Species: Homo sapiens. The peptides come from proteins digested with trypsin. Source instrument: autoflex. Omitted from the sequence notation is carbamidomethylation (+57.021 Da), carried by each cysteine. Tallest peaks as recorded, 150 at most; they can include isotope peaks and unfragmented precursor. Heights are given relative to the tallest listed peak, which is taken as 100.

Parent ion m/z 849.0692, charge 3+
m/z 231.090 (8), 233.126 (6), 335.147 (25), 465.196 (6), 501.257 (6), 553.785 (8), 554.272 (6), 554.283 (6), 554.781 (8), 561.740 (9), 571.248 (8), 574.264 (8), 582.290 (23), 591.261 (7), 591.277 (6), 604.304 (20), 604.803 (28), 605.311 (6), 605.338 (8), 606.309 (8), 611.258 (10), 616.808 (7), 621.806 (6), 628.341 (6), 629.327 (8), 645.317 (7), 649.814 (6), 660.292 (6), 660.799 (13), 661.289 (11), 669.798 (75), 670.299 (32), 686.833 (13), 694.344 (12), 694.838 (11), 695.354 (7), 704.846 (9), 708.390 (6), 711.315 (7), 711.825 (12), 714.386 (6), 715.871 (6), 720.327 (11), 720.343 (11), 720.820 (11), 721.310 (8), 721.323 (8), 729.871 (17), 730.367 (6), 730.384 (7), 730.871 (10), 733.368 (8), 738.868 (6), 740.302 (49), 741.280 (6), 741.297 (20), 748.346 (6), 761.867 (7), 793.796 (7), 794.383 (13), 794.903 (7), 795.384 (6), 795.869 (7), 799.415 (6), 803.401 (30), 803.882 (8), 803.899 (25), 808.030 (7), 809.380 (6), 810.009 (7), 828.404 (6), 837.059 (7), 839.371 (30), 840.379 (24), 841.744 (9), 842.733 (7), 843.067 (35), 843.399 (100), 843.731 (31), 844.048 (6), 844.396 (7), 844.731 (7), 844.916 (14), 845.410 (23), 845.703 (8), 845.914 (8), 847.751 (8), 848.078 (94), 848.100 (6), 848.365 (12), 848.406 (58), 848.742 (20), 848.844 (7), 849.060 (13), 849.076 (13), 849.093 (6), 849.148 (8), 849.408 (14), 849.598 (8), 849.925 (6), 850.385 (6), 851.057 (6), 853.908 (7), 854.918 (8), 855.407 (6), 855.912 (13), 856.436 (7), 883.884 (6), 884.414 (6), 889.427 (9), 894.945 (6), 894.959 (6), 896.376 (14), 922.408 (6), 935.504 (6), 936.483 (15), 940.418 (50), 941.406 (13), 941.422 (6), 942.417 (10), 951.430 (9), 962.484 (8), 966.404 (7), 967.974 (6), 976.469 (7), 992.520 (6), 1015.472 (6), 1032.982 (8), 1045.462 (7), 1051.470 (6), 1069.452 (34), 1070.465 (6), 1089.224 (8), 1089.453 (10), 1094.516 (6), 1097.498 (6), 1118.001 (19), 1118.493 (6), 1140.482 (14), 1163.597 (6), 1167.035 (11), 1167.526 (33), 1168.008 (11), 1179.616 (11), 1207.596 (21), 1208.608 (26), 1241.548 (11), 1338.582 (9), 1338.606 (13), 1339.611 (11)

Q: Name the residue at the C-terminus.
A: Arginine (R).

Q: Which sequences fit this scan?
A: VLVSGNHDIGNTPTAETVEEFCR
Certainty: secure

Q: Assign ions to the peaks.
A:
| m/z | ion |
|---|---|
| 335.15 | y2 |
| 465.20 | y3-NH3 |
| 553.79 | b11++ |
| 554.28 | b11++ isotope |
| 554.78 | b11++ 2nd isotope |
| 561.74 | y9-H2O++ |
| 604.30 | b12++ |
| 604.80 | b12++ isotope |
| 611.26 | y4 |
| 660.80 | y11-H2O++ |
| 661.29 | y11-NH3++ |
| 669.80 | y11++ |
| 670.30 | y11++ isotope |
| 694.34 | b14-H2O++ |
| 711.32 | y12-H2O++ |
| 711.83 | y12-NH3++ |
| 720.33 | y12++ |
| 729.87 | b15-H2O++ |
| 730.37 | b15-H2O++ isotope |
| 730.87 | b15-H2O++ 2nd isotope |
| 738.87 | b15++ |
| 740.30 | y5 |
| 794.38 | b16-H2O++ |
| 803.40 | b16++ |
| 803.90 | b16++ isotope |
| 839.37 | y6 |
| 840.38 | y6 isotope |
| 843.07 | precursor-H2O+++ |
| 843.40 | precursor-NH3+++ |
| 843.73 | precursor-NH3+++ isotope |
| 844.92 | b17-H2O++ |
| 845.41 | b17-NH3++ |
| 845.91 | b17-NH3++ isotope |
| 853.91 | b17++ |
| 894.95 | b18-NH3++ |
| 922.41 | y7-H2O |
| 935.50 | b9 |
| 940.42 | y7 |
| 941.42 | y7 isotope |
| 967.97 | b19++ |
| 992.52 | b10 |
| 1045.46 | y18++ |
| 1051.47 | y8-H2O |
| 1069.45 | y8 |
| 1070.47 | y8 isotope |
| 1097.50 | b21-NH3++ |
| 1140.48 | y9 |
| 1167.04 | y21++ |
| 1179.62 | a12 |
| 1207.60 | b12 |
| 1208.61 | b12 isotope |
| 1241.55 | y10 |
| 1338.61 | y11 |
| 1339.61 | y11 isotope |

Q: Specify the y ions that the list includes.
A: y2, y4, y5, y6, y7, y8, y9, y10, y11, y12, y18 and y21.

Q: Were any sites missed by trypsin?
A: Zero missed sites.